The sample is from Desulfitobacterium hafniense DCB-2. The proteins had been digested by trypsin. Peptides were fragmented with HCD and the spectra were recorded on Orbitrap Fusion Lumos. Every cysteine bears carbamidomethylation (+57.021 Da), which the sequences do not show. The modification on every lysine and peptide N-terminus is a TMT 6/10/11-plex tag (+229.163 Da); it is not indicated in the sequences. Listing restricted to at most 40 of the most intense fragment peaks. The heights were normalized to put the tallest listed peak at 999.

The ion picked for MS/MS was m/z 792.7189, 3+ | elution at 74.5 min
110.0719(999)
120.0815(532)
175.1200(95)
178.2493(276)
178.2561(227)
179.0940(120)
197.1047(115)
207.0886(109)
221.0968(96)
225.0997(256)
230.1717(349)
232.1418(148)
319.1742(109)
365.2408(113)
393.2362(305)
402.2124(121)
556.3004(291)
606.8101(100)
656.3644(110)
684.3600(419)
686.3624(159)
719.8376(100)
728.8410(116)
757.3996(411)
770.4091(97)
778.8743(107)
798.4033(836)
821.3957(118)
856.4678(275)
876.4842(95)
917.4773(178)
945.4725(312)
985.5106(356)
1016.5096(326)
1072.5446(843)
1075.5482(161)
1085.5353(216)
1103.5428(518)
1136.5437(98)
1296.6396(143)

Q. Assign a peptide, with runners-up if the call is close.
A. YYQNFASHSEVANAVM[Oxidation]SGR (confidence 0.99)

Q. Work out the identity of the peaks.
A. 110.0719 = immonium H, 120.0815 = immonium F, 175.1200 = y1, 197.1047 = internal-SH-CO, 207.0886 = internal-SH-H2O, 225.0997 = internal-SH, 230.1717 = whole tag, 232.1418 = y2, 319.1742 = y3, 365.2408 = a1, 393.2362 = b1, 402.2124 = y4-CH4SO, 556.3004 = b2, 656.3644 = a3, 684.3600 = b3, 686.3624 = y7-CH4SO, 719.8376 = b10-H2O++, 728.8410 = b10++, 757.3996 = y8-CH4SO, 770.4091 = a4, 798.4033 = b4, 821.3957 = y8, 856.4678 = y9-CH4SO, 917.4773 = a5, 945.4725 = b5, 985.5106 = y10-CH4SO, 1016.5096 = b6, 1072.5446 = y11-CH4SO, 1075.5482 = a7, 1085.5353 = b7-H2O, 1103.5428 = b7, 1136.5437 = y11, 1296.6396 = y13-CH4SO

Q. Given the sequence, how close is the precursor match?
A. Referenced to the computed m/z of 792.7129, the error is +7.6 ppm.

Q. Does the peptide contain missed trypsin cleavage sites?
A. Missed sites: 0.